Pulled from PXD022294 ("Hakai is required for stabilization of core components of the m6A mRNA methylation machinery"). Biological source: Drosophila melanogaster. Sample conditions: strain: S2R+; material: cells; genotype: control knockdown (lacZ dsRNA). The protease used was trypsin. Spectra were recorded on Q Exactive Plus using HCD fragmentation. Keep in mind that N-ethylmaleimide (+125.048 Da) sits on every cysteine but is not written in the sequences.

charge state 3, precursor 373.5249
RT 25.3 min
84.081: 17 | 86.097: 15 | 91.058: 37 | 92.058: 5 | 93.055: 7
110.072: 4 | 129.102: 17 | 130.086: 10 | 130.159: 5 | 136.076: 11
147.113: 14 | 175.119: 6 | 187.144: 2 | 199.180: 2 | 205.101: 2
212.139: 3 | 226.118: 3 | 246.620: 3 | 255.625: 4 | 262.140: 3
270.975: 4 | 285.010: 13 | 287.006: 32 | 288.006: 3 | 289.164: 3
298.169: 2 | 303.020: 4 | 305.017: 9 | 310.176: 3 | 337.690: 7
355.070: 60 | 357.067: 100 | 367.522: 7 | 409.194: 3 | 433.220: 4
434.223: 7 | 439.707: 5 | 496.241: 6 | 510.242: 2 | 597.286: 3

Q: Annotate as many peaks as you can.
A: 147.113: y1 +K, 262.140: y2 +D, 496.241: y4 +AY, 409.194: b3 +DRH, 205.101: b3++, 510.242: b4 +T, 255.625: b4++, 129.102: y1-H2O, 130.086: y1-NH3, 246.620: b4-H2O++, 367.522: p-H2O+++, 84.081: immonium K-NH3, 86.097: immonium L/I, 110.072: immonium H, 136.076: immonium Y

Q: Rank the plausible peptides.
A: DRHTLAYDK
Estimated probability: 99%
Close rivals: none

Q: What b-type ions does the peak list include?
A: b3 and b4.

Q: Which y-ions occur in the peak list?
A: y1, y2 and y4.

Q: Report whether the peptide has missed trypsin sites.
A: 1, after R2.